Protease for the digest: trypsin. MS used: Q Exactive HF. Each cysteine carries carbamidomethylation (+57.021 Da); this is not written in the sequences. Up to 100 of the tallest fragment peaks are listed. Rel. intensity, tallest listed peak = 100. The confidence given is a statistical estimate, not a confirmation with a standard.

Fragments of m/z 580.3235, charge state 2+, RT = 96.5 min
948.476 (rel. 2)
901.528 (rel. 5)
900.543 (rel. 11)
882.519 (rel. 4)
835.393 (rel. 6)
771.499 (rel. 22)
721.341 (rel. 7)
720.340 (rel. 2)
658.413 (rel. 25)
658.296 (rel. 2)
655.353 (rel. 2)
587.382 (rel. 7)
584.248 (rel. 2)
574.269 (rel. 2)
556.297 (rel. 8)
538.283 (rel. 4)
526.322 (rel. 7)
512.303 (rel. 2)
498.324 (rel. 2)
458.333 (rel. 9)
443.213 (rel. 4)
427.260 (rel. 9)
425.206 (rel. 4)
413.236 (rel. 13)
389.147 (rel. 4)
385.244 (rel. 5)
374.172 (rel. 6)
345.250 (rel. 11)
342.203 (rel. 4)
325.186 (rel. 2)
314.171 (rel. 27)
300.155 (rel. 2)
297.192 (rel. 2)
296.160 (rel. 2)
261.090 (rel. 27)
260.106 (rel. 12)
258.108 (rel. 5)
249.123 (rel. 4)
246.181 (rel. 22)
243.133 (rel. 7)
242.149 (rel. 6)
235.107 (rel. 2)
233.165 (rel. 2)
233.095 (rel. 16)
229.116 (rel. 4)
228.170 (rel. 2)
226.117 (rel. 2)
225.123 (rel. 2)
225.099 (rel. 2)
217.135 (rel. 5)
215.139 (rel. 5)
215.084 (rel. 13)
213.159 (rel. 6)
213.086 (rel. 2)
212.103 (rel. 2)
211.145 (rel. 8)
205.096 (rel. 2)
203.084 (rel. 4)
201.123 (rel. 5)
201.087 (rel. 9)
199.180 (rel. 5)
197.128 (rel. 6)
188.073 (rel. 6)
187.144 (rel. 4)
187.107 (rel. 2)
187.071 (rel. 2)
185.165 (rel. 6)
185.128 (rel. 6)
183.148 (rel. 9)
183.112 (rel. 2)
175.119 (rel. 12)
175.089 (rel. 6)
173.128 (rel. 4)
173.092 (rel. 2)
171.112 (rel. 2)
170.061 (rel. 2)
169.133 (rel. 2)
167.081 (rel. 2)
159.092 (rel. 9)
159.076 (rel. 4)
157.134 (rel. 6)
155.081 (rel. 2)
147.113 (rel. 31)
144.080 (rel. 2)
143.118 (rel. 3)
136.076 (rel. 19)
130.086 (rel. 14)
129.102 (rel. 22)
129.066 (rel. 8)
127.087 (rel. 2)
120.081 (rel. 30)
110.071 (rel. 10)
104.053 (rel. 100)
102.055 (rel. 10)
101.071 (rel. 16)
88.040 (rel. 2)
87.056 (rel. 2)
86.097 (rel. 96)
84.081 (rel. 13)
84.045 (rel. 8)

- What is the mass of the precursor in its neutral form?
  Subtract 1.00728 from the m/z and multiply the result by 2: 1158.632 Da.

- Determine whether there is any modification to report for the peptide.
  No, nothing to report.

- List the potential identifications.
  GAMELAELVVK
Chance of being right: 99%

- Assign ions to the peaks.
  104.053 (imm. M), 86.097 (imm. L/I), 147.113 (y1), 261.090 (int(ME)), 314.171 (int(ELA)), 658.413 (y6), 771.499 (y7), 246.181 (y2), 129.102 (y1-H2O), 101.071 (a2), 233.095 (int(ME-CO)), 130.086 (y1-NH3), 84.081 (imm. K-NH3), 413.236 (int(AELV)), 260.106 (b3), 900.543 (y8), 345.250 (y3), 102.055 (imm. E), 458.333 (y4), 201.087 (int(AE)), 129.066 (b2), 84.045 (imm. E-H2O), 243.133 (int(EL)), 587.382 (y5), 185.165 (int(LV-CO)), 374.172 (int(MEL)), 185.128 (int(LA)), 213.159 (int(LV)), 157.134 (int(LA-CO)), 175.089 (int(AM-CO)), 215.139 (int(EL-CO)), 443.213 (int(ELAE)), 342.203 (int(ELV)), 389.147 (b4), 203.084 (int(AM)), 225.123 (int(EL-H2O)), 296.160 (int(ELA-H2O)), 173.092 (int(AE-CO)), 228.170 (y2-H2O)